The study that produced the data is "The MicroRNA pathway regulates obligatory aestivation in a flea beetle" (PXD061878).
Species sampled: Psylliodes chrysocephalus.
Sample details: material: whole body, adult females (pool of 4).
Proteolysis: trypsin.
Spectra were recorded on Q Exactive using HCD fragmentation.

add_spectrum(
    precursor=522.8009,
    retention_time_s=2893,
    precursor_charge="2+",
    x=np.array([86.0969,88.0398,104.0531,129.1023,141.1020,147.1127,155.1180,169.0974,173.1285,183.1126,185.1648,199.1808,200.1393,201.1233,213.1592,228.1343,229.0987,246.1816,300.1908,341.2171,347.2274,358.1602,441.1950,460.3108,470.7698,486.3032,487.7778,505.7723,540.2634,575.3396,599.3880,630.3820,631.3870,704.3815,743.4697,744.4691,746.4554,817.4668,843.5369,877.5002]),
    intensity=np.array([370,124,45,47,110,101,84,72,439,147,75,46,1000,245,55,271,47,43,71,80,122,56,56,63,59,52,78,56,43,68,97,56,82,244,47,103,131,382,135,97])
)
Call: NLLEDITVK (confidence 99%)
Calculated monoisotopic mass: 1043.5863 Da | Precursor mass error: +0.9 ppm | Cleavages seen: 7 of 8 | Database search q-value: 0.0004 | Protein: non-specific serine/threonine protein kinase (PSYICH_LOCUS4557, A0A9P0CR31) | Taxon: Psylliodes chrysocephalus
Annotated peaks: y1 at 147.1127, y2 at 246.1816, y3 at 347.2274, y4 at 460.3108, y5 at 575.3396, y6 at 704.3815, y7 at 817.4668, b2 at 228.1343, b3 at 341.2171, y1-H2O at 129.1023, a2 at 200.1393, internal TV-CO at 173.1285, internal TV-H2O at 183.1126, internal TV at 201.1233, internal LED at 358.1602, imm(L/I) at 86.0969, imm(D) at 88.0398